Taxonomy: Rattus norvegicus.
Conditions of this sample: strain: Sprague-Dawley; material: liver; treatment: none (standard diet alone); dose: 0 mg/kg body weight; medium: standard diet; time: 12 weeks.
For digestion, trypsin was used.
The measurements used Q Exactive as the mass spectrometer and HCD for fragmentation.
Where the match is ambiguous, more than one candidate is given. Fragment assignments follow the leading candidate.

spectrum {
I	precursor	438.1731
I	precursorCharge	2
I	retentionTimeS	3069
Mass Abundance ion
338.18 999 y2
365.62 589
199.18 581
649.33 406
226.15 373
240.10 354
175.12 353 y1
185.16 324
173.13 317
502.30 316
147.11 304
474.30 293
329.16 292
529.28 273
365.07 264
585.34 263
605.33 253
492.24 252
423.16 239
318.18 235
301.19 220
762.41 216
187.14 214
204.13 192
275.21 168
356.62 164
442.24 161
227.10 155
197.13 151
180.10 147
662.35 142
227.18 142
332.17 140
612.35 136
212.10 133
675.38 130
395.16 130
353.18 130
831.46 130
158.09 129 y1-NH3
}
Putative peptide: M[Oxidation]AM[Oxidation]DGYR
Reliability: highly likely, 90%
Not ruled out: none in contention
Mods: oxidation on M1 and oxidation on M3 | Error: +0.4 ppm | Bond coverage: 2 of 6 | Neutral mass: 874.332 Da | Residues the ladder does not order: M1-G5
Likely co-fragmented peptide: ILM[Oxidation]AINGK [z=2] - y1 147.11, y2 204.13, b2 227.18, y3 318.18, y5 502.30, y6 649.33, y7 762.41